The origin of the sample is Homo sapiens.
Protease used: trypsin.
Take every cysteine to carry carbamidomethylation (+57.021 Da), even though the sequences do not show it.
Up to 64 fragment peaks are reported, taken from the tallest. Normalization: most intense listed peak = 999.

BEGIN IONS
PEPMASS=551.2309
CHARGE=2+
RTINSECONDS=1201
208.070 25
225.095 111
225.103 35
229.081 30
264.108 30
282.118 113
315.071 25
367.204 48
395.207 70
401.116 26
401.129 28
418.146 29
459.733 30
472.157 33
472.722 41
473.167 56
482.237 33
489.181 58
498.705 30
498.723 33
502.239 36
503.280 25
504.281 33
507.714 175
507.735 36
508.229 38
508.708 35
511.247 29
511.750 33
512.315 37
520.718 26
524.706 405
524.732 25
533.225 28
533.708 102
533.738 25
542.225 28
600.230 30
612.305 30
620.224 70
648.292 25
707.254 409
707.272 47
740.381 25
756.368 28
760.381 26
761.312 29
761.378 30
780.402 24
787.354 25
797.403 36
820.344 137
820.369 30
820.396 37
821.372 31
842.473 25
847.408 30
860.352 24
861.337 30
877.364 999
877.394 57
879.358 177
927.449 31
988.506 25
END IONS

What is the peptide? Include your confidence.
SHGLSMAY[Phospho]R - 0.99

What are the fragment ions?
  225.095 b2
  264.108 b3-H2O
  282.118 b3
  315.071 int AY[Phospho]
  395.207 b4
  401.116 y2-NH3
  418.146 y2
  472.157 y3-NH3
  482.237 b5
  489.181 y3
  498.705 y8-H2O++
  502.239 precursor-H3PO4++
  507.714 y8++
  542.225 precursor-H2O++
  620.224 y4
  707.254 y5
  820.344 y6
  860.352 y7-NH3
  877.364 y7

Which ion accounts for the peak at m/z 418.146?
At m/z 418.146: y2, corresponding to the last 2 residues (YR), charge 1+.

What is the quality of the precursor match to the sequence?
The theoretical m/z is 551.2310, which gives an error of -0.2 ppm.

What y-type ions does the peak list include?
y2, y3, y4, y5, y6, y7 and y8.